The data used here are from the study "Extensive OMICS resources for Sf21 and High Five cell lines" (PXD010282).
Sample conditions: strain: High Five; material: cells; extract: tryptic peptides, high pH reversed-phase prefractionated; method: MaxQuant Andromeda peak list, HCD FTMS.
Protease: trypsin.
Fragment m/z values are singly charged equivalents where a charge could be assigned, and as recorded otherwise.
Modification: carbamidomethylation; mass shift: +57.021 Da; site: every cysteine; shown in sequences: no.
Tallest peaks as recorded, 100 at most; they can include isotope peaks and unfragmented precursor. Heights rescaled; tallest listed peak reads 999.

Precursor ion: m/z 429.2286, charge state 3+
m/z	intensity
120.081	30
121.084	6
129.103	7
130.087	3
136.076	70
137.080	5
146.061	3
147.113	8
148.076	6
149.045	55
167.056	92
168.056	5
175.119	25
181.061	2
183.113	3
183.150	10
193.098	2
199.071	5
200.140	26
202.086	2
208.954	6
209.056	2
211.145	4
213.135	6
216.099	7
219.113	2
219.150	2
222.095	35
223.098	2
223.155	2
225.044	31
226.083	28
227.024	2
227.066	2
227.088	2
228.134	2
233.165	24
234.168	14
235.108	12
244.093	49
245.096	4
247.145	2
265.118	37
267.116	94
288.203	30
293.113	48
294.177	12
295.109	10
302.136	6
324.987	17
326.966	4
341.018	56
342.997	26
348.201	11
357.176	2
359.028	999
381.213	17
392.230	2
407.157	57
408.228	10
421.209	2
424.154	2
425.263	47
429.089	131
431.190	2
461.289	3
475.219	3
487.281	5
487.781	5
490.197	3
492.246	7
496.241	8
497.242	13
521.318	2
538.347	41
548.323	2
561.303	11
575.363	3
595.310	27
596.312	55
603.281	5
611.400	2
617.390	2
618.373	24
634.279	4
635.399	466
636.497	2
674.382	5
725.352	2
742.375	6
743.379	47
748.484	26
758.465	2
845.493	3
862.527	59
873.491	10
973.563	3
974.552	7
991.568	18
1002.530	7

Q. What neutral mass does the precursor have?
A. Neutral mass = 3 × (m/z − 1.00728) = 1284.664 Da.

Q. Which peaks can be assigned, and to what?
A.
ion	m/z
y(1) +R	175.119
y(2) +L	288.203
y(3) +H	425.263
y(3)++	213.135
y(4) +L	538.347
y(5) +P	635.399
y(6) +I	748.484
y(7) +N	862.527
y(8) +E	991.568
b(2) +MY	295.109
b(3) +E	424.154
y(4)-NH3	521.318
y(5)-NH3	618.373
y(7)-NH3	845.493
y(8)-H2O	973.563
y(8)-NH3	974.552
y(8)-H2O++	487.281
a(2)	267.116
internal-PLH	348.201
internal-ENI	357.176
internal-YEN	407.157
internal-IPLH	461.289
immonium Y	136.076
immonium Y isotope	137.080
y(8)-H2O++ isotope	487.781

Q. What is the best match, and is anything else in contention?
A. MYENIPLHLR - very strong

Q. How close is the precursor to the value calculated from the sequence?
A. Theoretical m/z = 429.2289, thus error = -0.7 ppm.

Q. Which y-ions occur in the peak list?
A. y1, y2, y3, y4, y5, y6, y7 and y8.

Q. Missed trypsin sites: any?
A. No site was missed.

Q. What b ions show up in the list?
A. b2 and b3.